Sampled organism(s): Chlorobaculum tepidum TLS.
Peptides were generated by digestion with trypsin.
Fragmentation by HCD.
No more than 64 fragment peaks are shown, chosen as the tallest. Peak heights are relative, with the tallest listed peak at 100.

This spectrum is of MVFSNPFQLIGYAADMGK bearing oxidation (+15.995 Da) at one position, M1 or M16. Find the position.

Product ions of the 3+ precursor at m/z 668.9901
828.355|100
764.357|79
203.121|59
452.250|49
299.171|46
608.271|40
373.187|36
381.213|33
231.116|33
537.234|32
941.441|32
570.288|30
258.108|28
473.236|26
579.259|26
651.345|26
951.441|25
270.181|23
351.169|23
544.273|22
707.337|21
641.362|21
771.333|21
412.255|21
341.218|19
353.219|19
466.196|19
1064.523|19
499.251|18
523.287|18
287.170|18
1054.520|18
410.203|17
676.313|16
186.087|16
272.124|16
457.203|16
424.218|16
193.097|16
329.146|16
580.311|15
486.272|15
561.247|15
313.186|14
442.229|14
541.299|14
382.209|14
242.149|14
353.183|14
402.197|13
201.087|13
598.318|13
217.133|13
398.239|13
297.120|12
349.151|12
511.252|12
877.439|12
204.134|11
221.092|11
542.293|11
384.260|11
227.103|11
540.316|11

Modification at M16 explains b2 at 231.116, y6 at 608.271 and y8 at 828.355; modification at M1 does not. M16 is the modified position, so the peptide reads MVFSNPFQLIGYAADM(+15.99)GK.

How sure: high, 99%
Fragment annotation:
- 203.121: a2
- 204.134: y2
- 231.116: b2
- 258.108: AAD internal
- 287.170: y3-CH4SO
- 349.151: FSN internal
- 351.169: y3
- 373.187: PFQ internal
- 402.197: y4-CH4SO
- 412.255: QLIG internal
- 466.196: y4
- 473.236: y5-CH4SO
- 486.272: PFQL internal
- 537.234: y5
- 544.273: y6-CH4SO
- 561.247: b5-H2O
- 579.259: b5
- 608.271: y6
- 676.313: b6
- 707.337: y7-CH4SO
- 764.357: y8-CH4SO
- 771.333: y7
- 828.355: y8
- 877.439: y9-CH4SO
- 941.441: y9
- 951.441: b8
- 1054.520: y10
- 1064.523: b9